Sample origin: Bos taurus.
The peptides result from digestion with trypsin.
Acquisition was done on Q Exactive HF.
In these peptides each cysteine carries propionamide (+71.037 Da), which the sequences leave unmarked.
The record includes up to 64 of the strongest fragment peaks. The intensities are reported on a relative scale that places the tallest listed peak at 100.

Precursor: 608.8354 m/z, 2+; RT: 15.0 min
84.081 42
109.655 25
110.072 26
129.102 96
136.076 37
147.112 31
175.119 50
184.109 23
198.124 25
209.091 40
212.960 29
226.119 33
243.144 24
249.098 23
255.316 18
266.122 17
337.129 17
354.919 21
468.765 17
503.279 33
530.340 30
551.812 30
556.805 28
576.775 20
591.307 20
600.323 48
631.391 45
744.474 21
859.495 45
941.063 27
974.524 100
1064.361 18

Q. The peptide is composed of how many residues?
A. It has 10 residues.

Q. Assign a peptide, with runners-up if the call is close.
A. NKDDITNLKR
Assignment confidence: 99%

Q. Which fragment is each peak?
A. y_8 (974.524), y_1 (175.119), parent-NH3++ (600.323), y_7 (859.495), y_5 (631.391), immonium K-NH3 (84.081), b_2-NH3 (226.119), y_9++ (551.812), y_4 (530.340), b_2 (243.144), y_6 (744.474)